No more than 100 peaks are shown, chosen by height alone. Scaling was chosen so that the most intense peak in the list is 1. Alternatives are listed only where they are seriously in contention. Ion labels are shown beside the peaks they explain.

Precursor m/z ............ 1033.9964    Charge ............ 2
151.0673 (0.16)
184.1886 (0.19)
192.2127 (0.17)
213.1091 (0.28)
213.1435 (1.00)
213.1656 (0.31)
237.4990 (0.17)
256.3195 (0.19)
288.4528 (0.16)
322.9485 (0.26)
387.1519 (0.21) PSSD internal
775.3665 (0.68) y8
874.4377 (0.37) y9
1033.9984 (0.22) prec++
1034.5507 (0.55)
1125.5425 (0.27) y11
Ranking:
#1 LSGGPSSDLQNHVAAGSGQER [60%]

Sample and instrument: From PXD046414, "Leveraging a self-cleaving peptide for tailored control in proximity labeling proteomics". The sample derives from Homo sapiens. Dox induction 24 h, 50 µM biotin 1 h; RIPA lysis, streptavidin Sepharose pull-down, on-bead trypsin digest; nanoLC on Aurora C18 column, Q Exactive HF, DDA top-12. Experimental condition: material: cells; extract: streptavidin pull-down of biotinylated proteins. Digested with trypsin. These spectra were measured on Q Exactive HF. Charge deconvolution was applied to those fragments whose charge was readable.